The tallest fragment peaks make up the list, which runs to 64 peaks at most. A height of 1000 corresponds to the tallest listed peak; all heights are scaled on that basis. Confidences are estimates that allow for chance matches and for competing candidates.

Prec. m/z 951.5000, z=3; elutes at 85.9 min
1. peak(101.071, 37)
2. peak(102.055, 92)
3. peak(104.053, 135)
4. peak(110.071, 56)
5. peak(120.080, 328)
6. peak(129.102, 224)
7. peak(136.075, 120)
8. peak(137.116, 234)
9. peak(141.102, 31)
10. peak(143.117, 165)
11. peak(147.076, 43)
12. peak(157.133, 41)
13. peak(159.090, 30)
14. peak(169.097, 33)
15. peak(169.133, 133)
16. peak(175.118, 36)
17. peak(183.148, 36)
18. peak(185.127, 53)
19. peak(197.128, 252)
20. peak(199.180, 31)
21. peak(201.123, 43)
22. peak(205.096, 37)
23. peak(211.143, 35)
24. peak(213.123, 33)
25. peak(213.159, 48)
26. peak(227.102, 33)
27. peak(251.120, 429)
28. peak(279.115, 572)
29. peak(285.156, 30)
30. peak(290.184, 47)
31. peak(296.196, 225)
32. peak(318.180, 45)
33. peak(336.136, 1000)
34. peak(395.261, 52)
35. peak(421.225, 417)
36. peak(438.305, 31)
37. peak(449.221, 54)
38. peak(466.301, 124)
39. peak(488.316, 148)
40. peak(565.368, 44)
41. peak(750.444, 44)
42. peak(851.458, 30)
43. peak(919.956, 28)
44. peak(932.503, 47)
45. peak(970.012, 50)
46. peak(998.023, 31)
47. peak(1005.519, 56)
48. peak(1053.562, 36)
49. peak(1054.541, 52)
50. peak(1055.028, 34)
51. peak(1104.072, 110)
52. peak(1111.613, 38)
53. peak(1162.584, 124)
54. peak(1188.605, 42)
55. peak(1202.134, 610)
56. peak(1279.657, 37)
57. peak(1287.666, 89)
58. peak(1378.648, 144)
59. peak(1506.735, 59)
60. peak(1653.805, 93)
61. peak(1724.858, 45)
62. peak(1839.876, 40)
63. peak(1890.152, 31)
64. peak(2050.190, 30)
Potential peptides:
1) MFGIPVVVAVNAFKTDTESELDLISR as its M+1 isotope: 90%
Modifications: none
Intensity explained: 75%
From protein: C-1-tetrahydrofolate synthase, cytoplasmic (MTHFD1, P11586)
Stretches of unproven order: M1-F2, P5-V6, V8-V10, T15-D16, T17-E18, S19-D22, L23-S25
Fragment ions: {"b(3)": 336.136, "y(22)^2": 1202.134, "b(2)": 279.115, "a(2)": 251.120, "a(4)": 421.225, "immonium F": 120.080, "PV internal": 197.128, "PVV internal": 296.196, "y(4)": 488.316, "y(12)": 1378.648, "immonium M": 104.053, "PV-CO internal": 169.133, "PVVVA internal": 466.301, "y(10)": 1162.584, "y(20)^2": 1104.072, "y(14)": 1653.805, "immonium E": 102.055, "y(13)": 1506.735, "b(4)": 449.221, "PVVV internal": 395.261, "y(19)^2": 1054.541, "y(8)": 932.503, "y(15)": 1724.858, "FGI internal": 318.180, "PVVVAV internal": 565.368, "IS internal": 201.123, "FG internal": 205.096, "IP-CO internal": 183.148, "y(1)": 175.118, "IP internal": 211.143, "AVN internal": 285.156, "y(16)^2": 919.956}

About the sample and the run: Species of origin: Homo sapiens. Protease: trypsin. Peptide fragmentation: HCD.